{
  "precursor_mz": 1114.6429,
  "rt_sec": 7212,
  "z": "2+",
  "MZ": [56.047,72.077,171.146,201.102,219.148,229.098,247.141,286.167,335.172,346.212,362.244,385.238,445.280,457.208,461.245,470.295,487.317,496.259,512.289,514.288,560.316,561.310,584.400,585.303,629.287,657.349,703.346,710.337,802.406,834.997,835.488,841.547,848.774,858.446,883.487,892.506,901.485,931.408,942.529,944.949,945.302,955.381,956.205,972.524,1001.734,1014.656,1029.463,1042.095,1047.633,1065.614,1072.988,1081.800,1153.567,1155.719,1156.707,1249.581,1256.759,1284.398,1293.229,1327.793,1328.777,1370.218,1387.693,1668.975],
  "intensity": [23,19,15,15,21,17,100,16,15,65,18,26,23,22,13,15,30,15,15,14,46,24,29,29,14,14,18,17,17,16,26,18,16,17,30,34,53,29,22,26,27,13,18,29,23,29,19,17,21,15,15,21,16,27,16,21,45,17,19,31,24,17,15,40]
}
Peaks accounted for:
* 487.317 = y4
* 841.547 = y8
* 1155.719 = y12
* 1256.759 = y13 +T
* 1327.793 = y14 +A
* 1668.975 = y17 +PML
* 834.997 = y17²⁺
* 892.506 = y18²⁺ +D
* 247.141 = b2 +VF
* 346.212 = b3 +V
* 445.280 = b4 +V
* 560.316 = b5 +D
* 657.349 = b6 +P
* 901.485 = b8 +ML
* 972.524 = b9 +A
* 470.295 = y4-NH3
* 883.487 = b8-H2O
* 219.148 = a2
* 457.208 = int DPML
Rank 1: VFVVDPMLATGGTVVAALNLIK
Confidence: very likely, 90%
Also possible: -
Monoisotopic mass: 2227.2650 Da
Share of listed intensity explained: 43%
Bonds covered: 10 of 21
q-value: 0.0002
Observed mass: 2227.271 Da

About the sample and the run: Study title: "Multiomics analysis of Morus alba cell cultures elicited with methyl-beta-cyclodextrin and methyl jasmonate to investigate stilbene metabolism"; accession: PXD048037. The origin of the sample is Morus alba. The protease here was trypsin. Tandem mass spectra were obtained on 6550 iFunnel Q-TOF LC/MS by means of CID fragmentation.